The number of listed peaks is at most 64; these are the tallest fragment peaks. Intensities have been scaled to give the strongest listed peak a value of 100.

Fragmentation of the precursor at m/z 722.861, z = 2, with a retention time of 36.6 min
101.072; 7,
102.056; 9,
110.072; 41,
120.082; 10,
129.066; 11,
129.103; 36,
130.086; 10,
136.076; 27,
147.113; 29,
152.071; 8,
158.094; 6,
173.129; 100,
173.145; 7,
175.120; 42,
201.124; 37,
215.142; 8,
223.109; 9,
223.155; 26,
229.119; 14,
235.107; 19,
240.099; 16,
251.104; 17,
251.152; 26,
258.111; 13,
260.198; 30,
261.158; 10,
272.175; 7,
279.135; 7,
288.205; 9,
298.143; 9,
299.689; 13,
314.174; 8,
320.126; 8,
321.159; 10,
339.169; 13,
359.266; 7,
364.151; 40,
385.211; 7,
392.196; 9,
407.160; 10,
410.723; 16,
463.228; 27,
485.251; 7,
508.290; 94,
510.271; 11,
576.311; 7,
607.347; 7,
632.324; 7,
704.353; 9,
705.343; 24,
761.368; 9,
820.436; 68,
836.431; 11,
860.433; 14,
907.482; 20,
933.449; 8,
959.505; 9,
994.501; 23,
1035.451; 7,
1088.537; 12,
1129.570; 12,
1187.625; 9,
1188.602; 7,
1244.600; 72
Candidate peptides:
1) EQVEVVEFHSNK - 99%
Modifications: none; Molecular formula: C63H97N17O22; Theoretical neutral mass: 1443.6994 Da; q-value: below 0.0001; Source protein: 40S small subunit processome assembly factor 1 (FSAF1, Q8NDD1); Organism: Homo sapiens; Measured neutral mass: 1443.707 Da; Order not shown by the fragments: E1-Q2, H9-S10
Interpreted peaks: Q immonium (101.072) | a1 (102.056) | H immonium (110.072) | F immonium (120.082) | y1-H2O (129.103) | y1-NH3 (130.086) | y1 (147.113) | b2-H2O (240.099) | b2 (258.111) | y2 (261.158) | b3-H2O (339.169) | y4 (485.251) | y5 (632.324) | y6 (761.368) | y7 (860.433) | y8 (959.505) | y9 (1088.537) | y10 (1187.625)

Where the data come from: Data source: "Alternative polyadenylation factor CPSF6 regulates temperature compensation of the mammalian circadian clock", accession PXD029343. The material is from Homo sapiens. Sample conditions: strain: U-2 OS; material: cells. enzyme=trypsin. Which instrument and fragmentation? Q Exactive HF and HCD.